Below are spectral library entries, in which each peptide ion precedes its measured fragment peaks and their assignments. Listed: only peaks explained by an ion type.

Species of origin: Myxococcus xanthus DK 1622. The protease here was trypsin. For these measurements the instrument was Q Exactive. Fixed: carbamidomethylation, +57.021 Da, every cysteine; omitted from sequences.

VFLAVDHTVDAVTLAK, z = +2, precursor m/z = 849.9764
120.081 ... 40 <imm. F> / 129.102 ... 58 <y_1-H2O> / 130.087 ... 29 <y_1-NH3> / 147.113 ... 51 <y_1> / 185.129 ... 16 <LA internal> / 200.139 ... 18 <y_2-H2O> /
218.150 ... 59 <y_2> / 219.149 ... 63 <a_2> / 247.144 ... 100 <b_2> / 331.235 ... 25 <y_3> / 332.197 ... 14 <FLA internal> / 360.229 ... 61 <b_3> /
431.264 ... 43 <b_4> / 432.280 ... 30 <y_4> / 584.804 ... 16 <b_11++> / 602.387 ... 17 <y_6> / 634.844 ... 13 <y_12++> / 670.362 ... 22 <y_13++> /
717.414 ... 14 <y_7> / 726.905 ... 28 <y_14++> / 782.418 ... 18 <b_7> / 800.434 ... 13 <y_15++> / 840.962 ... 22 <precursor-H2O++> / 917.527 ... 30 <y_9> /
1054.594 ... 31 <y_10> / 1097.559 ... 19 <b_10> / 1168.587 ... 37 <b_11> / 1169.609 ... 55 <y_11> / 1267.670 ... 23 <b_12> / 1268.684 ... 38 <y_12> /
1339.723 ... 27 <y_13> / 1350.698 ... 24 <b_13-H2O>
Conf.: secure, 99%

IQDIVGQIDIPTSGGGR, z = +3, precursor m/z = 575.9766
175.119 ... 14 <y_1> / 242.149 ... 13 <b_2> / 316.162 ... 37 <y_7++> / 357.178 ... 25 <b_3> / 414.200 ... 6 <GQID internal> / 433.216 ... 22 <y_5> /
456.243 ... 6 <QDIV internal> / 470.261 ... 13 <b_4> / 534.263 ... 21 <y_6> / 569.333 ... 8 <b_5> / 613.308 ... 6 <y_7-H2O> / 631.316 ... 100 <y_7> /
744.404 ... 11 <y_8> / 754.404 ... 6 <b_7> / 859.430 ... 14 <y_9>
Conf.: secure, 99%

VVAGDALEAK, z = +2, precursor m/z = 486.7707
72.082 ... 100 <imm. V> / 84.082 ... 7 <imm. K-NH3> / 86.097 ... 29 <imm. L/I> / 102.056 ... 7 <imm. E> / 129.103 ... 12 <y_1-H2O> / 130.086 ... 4 <y_1-NH3> /
147.113 ... 12 <y_1> / 171.149 ... 83 <a_2> / 199.144 ... 27 <b_2> / 218.149 ... 8 <y_2> / 228.134 ... 6 <VAG internal> / 244.093 ... 5 <AGD internal> /
315.130 ... 7 <AGDA internal> / 329.182 ... 5 <y_3-H2O> / 347.193 ... 6 <y_3> / 531.313 ... 7 <y_5> / 703.357 ... 6 <y_7> / 774.399 ... 30 <y_8> /
873.467 ... 4 <y_9>
Conf.: secure, 99%

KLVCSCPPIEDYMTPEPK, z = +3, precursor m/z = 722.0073
226.154 ... 13 <y_2-H2O> / 244.166 ... 79 <y_2> / 341.254 ... 11 <b_3> / 365.673 ... 11 <b_6-H2O++> / 374.678 ... 15 <b_6++> / 423.205 ... 16 <b_7++> /
470.261 ... 55 <y_4> / 552.267 ... 15 <PPIED internal> / 571.308 ... 32 <y_5> / 702.346 ... 28 <y_6> / 708.837 ... 15 <y_12++> / 748.347 ... 100 <b_6> /
845.393 ... 13 <b_7> / 865.408 ... 20 <y_7> / 980.438 ... 30 <y_8> / 1055.536 ... 13 <b_9> / 1109.482 ... 50 <y_9> / 1299.601 ... 12 <b_11>
Conf.: secure, 99%

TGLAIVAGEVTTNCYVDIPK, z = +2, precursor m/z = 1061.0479
185.128 ... 19 <LA internal> / 201.123 ... 10 <VT internal> / 242.150 ... 19 <GLA internal> / 244.165 ... 68 <y_2> / 272.160 ... 73 <b_3> / 284.197 ... 12 <AIV internal> /
315.204 ... 10 <a_4> / 325.186 ... 25 <b_4-H2O> / 343.198 ... 100 <b_4> / 357.251 ... 8 <y_3> / 428.287 ... 32 <a_5> / 438.272 ... 8 <b_5-H2O> /
456.283 ... 39 <b_5> / 472.276 ... 9 <y_4> / 555.351 ... 22 <b_6> / 1495.729 ... 37 <y_13> / 1566.748 ... 54 <y_14> / 1665.805 ... 34 <y_15>
Conf.: secure, 99%